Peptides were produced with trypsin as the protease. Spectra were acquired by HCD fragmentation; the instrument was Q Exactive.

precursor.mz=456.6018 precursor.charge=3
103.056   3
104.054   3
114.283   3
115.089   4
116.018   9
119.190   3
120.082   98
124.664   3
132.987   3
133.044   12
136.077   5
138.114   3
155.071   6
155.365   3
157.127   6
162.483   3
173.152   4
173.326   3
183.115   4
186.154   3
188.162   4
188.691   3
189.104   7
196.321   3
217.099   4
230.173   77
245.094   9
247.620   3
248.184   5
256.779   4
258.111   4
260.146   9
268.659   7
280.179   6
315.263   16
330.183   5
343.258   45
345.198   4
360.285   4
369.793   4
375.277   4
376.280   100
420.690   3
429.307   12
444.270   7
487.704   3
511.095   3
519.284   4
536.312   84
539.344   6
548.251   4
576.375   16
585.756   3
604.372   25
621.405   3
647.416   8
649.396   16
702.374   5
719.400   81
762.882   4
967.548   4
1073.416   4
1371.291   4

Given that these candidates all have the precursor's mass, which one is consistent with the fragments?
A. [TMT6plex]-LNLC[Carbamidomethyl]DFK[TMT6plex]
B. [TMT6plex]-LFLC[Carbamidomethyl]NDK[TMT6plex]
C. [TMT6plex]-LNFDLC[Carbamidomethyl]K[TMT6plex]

Answer: C

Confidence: highly likely
Assignments: 376.280: y1; 120.082: F immonium; 536.312: y2; 719.400: b4; 230.173: tag ion; 343.258: b1; 604.372: b3; 576.375: a3; 315.263: a1; 649.396: y3; 133.044: C(cam) immonium; 429.307: a2; 260.146: y2-NH3^2; 268.659: y2^2; 702.374: b4-NH3; 519.284: y2-NH3